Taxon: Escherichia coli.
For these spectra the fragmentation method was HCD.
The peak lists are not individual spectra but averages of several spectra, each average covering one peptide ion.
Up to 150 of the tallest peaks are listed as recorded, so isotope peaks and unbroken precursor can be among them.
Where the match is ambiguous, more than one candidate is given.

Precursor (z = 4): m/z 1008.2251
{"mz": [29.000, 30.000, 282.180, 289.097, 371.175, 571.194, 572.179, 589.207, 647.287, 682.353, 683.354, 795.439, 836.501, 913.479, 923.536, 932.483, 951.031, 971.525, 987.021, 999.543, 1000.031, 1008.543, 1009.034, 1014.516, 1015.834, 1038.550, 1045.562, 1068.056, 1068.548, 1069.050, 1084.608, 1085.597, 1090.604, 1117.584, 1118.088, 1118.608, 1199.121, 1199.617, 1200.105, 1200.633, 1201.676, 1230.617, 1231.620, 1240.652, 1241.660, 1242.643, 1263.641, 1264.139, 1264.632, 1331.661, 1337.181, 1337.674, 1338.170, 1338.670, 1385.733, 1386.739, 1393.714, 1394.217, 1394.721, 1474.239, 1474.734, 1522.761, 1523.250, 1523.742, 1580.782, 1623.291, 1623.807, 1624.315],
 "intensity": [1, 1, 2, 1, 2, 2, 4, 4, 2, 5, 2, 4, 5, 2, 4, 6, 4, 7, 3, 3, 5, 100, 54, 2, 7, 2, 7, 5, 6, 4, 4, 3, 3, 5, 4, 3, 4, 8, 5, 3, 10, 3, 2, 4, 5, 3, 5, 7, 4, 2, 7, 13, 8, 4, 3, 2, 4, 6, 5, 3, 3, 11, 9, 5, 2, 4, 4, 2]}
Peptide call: QC[Carbamidomethyl]ADNPVSN[Deamidated]PC[Carbamidomethyl]LFEYVYFARPDSFIDKISVYSAR
Est. probability: 90%
Chemical formula: C181H265N45O56S2 | Calculated mass: 4028.8713 Da | Protein's organism: Escherichia coli | Residues the ladder does not order: Q1-C2, A3-N5, P6-V7, S8-C11, Y17-D22, S23-I25, S29-R34
Annotation: 289.097 -> b2, 371.175 -> int. PC[Carbamidomethyl]L, 571.194 -> b5-H2O, 572.179 -> b5-NH3, 589.207 -> b5, 647.287 -> int. PC[Carbamidomethyl]LFE, 682.353 -> y6, 683.354 -> y6 13C, 795.439 -> y7, 923.536 -> y8, 1038.550 -> y9, 1068.056 -> y18(2+), 1068.548 -> y18(2+) 13C, 1069.050 -> y18(2+) 13C2, 1117.584 -> y19(2+), 1118.088 -> y19(2+) 13C, 1118.608 -> y19(2+) 13C2, 1199.121 -> y20(2+), 1199.617 -> y20(2+) 13C, 1200.105 -> y20(2+) 13C2, 1263.641 -> y21(2+), 1264.139 -> y21(2+) 13C, 1264.632 -> y21(2+) 13C2, 1337.181 -> y22(2+), 1337.674 -> y22(2+) 13C, 1338.170 -> y22(2+) 13C2, 1338.670 -> y22(2+) 13C3, 1385.733 -> y12, 1386.739 -> y12 13C, 1393.714 -> y23(2+), 1394.217 -> y23(2+) 13C, 1394.721 -> y23(2+) 13C2, 1580.782 -> y14-NH3, 1623.291 -> y27(2+), 1623.807 -> y27(2+) 13C, 1624.315 -> y27(2+) 13C2